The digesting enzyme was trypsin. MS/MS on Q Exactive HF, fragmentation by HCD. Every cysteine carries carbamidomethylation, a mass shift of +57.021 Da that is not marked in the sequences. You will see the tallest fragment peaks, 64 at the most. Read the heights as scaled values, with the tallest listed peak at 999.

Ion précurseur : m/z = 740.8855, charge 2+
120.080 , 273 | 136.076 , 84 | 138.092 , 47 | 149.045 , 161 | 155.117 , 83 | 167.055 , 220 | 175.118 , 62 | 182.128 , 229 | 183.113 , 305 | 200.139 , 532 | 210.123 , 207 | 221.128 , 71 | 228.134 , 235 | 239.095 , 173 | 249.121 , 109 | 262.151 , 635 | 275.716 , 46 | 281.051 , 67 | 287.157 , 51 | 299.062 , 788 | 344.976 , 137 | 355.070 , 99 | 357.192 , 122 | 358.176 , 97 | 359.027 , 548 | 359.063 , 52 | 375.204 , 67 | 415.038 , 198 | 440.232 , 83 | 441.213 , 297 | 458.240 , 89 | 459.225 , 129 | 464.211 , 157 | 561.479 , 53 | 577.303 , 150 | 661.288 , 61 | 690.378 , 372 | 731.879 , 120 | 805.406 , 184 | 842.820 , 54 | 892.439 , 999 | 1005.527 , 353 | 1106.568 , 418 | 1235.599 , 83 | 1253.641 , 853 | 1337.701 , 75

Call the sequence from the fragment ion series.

Precursor at m/z 740.8855 and 2+, hence neutral mass 1479.756 Da.

With water plus a proton (19.018) as the starting point, the y ladder from the C-terminus reads:
y1 175.118: +156.100 = R
y2 262.151: +87.033 = S
y4 464.211: +202.060 = possibly A + M, or D + S (order not shown)
y5 577.303: +113.092 = L/I
y6 690.378: +113.075 = L/I
y7 805.406: +115.028 = D
y8 892.439: +87.033 = S
y9 1005.527: +113.088 = L/I
y10 1106.568: +101.041 = T
y11 1253.641: +147.073 = F
Last y -> MH+ (whole peptide): 227.12 = possibly A + R, or L/I + N, or Q + V (order not shown)

From the N-terminus, the b series, with one proton (1.007) as its origin:
b2 228.134: +227.127 = possibly A + R, or L/I + N, or Q + V (order not shown)
b3 375.204: +147.070 = F

That gives [gap 227.127]FTLSDLL[gap 202.060]SR; these steps do not settle the rest. Read L as L or I.

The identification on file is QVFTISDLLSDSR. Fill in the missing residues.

The gap of 227.127 is QV, calculated 227.127.
The gap of 202.060 is SD, calculated 202.059.
Total: 1479.757 Da calculated, 1479.756 Da from the precursor.

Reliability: 0.99
Peak annotations: 892.439 (y8) | 1253.641 (y11) | 262.151 (y2) | 200.139 (a2) | 1106.568 (y10) | 690.378 (y6) | 1005.527 (y9) | 120.080 (immonium F) | 228.134 (b2) | 210.123 (b2-H2O) | 805.406 (y7) | 464.211 (y4) | 577.303 (y5) | 459.225 (b4-NH3) | 357.192 (b3-H2O) | 731.879 (p-H2O 2+) | 358.176 (b3-NH3) | 458.240 (b4-H2O) | 375.204 (b3) | 175.118 (y1)